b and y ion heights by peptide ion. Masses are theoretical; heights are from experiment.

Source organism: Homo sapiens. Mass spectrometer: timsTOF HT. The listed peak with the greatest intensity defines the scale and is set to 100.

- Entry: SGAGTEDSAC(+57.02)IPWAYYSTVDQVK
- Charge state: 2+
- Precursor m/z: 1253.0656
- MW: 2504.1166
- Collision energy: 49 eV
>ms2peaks
    374.240(40%) y3
    489.267(91%) y4
    503.210(45%) b6
    588.335(55%) y5
    618.237(100%) b7
    689.383(46%) y6
    705.269(45%) b8
    776.306(52%) b9
    776.415(29%) y7
    936.336(41%) b10
    939.478(44%) y8
    1049.420(44%) b11
    1102.542(46%) y9
    1173.579(32%) y10
    1332.552(38%) b13
    1359.658(38%) y11
    1403.590(37%) b14
    1456.711(57%) y12
    1569.795(24%) y13

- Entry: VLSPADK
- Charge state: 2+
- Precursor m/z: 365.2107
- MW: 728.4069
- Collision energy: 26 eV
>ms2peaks
    213.160(6%) b2
    262.140(15%) y2
    333.177(45%) y3
    430.230(100%) y4
    517.262(91%) y5
    583.309(3%) b6
    630.346(47%) y6

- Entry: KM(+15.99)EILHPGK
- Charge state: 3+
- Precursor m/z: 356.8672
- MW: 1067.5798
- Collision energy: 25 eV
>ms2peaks
    301.187(61%) y3
    397.232(49%) y7 2+
    438.246(100%) y4
    551.330(52%) y5
    631.348(38%) b5

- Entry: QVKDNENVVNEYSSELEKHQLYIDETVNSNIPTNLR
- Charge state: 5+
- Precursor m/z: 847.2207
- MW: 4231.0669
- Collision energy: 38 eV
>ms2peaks
    228.134(60%) b2
    464.230(60%) b8 2+
    503.294(45%) y4
    570.786(95%) b10 2+
    600.346(100%) y5
    635.307(71%) b11 2+
    713.430(38%) y6
    827.473(32%) y7
    828.385(50%) b7
    914.505(42%) y8
    927.453(37%) b8
    1028.548(38%) y9
    1122.032(66%) b19 2+

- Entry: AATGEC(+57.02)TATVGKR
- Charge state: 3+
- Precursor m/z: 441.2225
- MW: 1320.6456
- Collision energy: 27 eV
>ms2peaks
    360.235(99%) y3
    459.304(53%) y4
    511.258(39%) y9 2+
    539.769(49%) y10 2+
    560.352(89%) y5
    590.224(34%) b6
    590.293(34%) y11 2+
    631.389(70%) y6
    732.436(100%) y7
    892.467(46%) y8
    1021.510(19%) y9
    1078.531(30%) y10
    1179.579(24%) y11